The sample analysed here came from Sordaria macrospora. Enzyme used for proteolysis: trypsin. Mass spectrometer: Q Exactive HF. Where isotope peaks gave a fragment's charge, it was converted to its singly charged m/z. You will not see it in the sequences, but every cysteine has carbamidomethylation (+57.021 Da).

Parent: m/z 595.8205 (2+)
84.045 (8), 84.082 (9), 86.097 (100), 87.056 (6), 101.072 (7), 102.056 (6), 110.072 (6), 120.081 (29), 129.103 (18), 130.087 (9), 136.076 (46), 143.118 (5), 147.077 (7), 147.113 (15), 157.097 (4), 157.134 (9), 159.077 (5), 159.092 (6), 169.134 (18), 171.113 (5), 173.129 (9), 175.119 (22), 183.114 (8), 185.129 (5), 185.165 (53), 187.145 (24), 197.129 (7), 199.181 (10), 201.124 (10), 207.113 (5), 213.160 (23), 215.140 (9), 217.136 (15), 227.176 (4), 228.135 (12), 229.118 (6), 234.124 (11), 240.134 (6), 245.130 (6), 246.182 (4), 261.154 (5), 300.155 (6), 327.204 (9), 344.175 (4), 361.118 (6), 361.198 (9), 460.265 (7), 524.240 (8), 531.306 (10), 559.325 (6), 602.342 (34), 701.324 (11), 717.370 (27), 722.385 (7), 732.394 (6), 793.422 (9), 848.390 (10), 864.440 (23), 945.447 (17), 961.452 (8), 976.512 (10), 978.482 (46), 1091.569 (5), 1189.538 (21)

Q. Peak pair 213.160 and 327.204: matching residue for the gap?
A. Peak-to-peak difference 114.044; matches asparagine (N), residue mass 114.043.

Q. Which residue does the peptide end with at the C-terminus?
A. R, that is, arginine.

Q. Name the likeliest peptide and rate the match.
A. VLNFDAAVWR - high

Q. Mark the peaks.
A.
86.097  Imm-L/I
87.056  Imm-N
120.081  Imm-F
143.118  int AV-CO
159.092  Imm-W
171.113  int AV
175.119  y1+
185.165  a2+
213.160  b2+
228.135  int LN
327.204  b3+
344.175  y2-NH3+
361.198  y2+
460.265  y3+
531.306  y4+
602.342  y5+
717.370  y6+
864.440  y7+
961.452  y8-NH3+
978.482  y8+
1091.569  y9+

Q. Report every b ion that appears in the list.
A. b2 and b3.

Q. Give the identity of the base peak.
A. The m/z 86.097 peak is Imm-L/I, meaning the immonium ion of leucine or isoleucine.